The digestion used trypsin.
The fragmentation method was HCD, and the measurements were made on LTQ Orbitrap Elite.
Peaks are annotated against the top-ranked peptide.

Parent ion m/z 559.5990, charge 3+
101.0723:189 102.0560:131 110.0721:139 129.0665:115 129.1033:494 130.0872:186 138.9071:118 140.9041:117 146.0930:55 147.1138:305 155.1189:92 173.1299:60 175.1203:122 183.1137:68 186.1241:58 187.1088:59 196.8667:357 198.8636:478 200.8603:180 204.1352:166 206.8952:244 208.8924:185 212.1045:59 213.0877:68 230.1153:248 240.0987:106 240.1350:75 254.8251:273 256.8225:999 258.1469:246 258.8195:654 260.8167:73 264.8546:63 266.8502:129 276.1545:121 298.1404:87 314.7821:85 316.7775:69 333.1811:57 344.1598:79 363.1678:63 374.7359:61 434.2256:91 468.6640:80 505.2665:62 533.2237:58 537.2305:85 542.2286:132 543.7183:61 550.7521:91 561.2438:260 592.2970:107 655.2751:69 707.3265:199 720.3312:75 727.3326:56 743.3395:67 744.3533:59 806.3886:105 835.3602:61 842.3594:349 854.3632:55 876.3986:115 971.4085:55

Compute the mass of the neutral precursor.
Neutral mass: 1675.775 Da; formula: (m/z − 1.00728) × 3.

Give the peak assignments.
147.1138 y1, 204.1352 y2, 333.1811 y3, 434.2256 y4, 505.2665 y5, 592.2970 y6, 707.3265 y7, 806.3886 y8, 743.3395 b7, 129.1033 y1-H2O, 130.0872 y1-NH3, 186.1241 y2-H2O, 187.1088 y2-NH3, 240.0987 b2-NH3, 655.2751 b6-NH3, 363.1678 b7-H2O^2, 854.3632 b8-NH3, 101.0723 a1, 344.1598 a3, 102.0560 imm E

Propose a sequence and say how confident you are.
1) QQDGKDAQVDSATEGK, probability 0.99

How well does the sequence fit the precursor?
theoretical_mz=559.5956; error=+6.1 ppm.

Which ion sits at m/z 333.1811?
For m/z 333.1811, the assignment is y3: the last 3 residues (EGK), charge 1+.

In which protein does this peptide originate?
ATP-binding cassette long-chain fatty acid transporter (PXA1, A0A1D8PRN3), residues 459 to 474.